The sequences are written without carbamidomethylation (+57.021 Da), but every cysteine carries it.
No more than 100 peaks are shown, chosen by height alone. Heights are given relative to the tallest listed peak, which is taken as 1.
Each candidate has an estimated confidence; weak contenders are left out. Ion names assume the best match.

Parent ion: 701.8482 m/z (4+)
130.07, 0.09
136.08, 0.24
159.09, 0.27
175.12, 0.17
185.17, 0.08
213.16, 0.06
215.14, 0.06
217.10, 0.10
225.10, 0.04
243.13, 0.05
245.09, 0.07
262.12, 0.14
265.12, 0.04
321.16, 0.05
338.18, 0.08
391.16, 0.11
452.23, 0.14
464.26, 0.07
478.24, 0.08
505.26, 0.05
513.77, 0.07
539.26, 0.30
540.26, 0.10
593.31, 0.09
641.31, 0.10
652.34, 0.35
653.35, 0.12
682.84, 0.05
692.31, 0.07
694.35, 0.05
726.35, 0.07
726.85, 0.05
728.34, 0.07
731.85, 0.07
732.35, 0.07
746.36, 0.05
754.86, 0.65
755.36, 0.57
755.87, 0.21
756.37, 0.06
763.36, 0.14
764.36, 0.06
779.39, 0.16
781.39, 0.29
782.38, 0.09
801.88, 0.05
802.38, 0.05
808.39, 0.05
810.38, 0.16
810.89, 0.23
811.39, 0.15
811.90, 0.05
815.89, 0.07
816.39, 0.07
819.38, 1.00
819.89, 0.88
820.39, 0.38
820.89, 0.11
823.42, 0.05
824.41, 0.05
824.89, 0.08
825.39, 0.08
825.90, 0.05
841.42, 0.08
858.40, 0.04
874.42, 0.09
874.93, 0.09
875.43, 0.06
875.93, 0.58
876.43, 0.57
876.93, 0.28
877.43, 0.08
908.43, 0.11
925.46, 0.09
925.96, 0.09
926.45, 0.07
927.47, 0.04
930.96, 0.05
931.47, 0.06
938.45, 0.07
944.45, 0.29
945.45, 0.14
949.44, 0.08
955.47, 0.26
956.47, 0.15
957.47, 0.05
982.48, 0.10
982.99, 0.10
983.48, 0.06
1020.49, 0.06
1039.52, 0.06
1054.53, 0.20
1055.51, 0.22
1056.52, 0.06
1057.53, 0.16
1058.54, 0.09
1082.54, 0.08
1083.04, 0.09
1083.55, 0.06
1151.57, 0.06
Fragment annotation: none
Suggested sequence: no reliable match
Observed mass: 2803.364 Da

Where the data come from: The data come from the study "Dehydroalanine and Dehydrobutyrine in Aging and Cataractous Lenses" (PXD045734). The sample comes from Homo sapiens. The sample: material: lens fiber cells; extract: urea-insoluble fraction. Proteolysis: trypsin. Acquisition details: instrument Q Exactive, fragmentation HCD.